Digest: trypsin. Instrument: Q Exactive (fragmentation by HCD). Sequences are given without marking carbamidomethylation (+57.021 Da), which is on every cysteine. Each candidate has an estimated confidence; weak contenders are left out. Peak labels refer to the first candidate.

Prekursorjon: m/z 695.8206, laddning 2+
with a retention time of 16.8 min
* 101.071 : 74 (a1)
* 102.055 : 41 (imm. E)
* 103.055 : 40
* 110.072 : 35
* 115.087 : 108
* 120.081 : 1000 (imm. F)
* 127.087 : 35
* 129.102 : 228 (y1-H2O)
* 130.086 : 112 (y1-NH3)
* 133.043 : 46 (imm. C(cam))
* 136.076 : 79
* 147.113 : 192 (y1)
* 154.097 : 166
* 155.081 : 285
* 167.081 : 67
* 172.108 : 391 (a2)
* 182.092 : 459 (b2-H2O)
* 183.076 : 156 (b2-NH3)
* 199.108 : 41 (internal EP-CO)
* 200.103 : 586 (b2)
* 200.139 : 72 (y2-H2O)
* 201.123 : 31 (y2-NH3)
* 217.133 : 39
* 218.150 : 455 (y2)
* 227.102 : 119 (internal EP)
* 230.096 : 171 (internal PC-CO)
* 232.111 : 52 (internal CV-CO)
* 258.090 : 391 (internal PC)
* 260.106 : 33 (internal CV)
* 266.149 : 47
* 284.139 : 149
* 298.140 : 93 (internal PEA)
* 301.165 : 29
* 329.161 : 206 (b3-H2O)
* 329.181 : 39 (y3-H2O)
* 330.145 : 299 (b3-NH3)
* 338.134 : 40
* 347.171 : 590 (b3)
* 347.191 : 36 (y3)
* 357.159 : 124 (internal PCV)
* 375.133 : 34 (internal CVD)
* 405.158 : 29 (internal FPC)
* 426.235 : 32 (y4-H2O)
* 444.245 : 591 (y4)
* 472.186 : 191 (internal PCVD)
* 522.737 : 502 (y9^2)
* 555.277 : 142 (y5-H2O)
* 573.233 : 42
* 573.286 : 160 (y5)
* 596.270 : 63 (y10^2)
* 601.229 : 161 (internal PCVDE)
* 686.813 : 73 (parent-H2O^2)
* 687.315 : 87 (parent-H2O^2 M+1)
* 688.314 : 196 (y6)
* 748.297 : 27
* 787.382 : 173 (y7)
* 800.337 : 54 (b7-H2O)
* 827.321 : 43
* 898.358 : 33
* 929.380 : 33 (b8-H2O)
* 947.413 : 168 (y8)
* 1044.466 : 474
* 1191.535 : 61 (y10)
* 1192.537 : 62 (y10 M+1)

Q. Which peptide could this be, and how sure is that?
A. QAFPCVDEPEAK
Match confidence: 0.99

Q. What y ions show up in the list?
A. y1, y2, y3, y4, y5, y6, y7, y8, y9 and y10.

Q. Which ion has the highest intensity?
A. What appears at m/z 120.081 is imm. F, namely the immonium ion of phenylalanine.

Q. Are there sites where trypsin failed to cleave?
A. The peptide contains none.

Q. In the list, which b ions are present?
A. b2 and b3.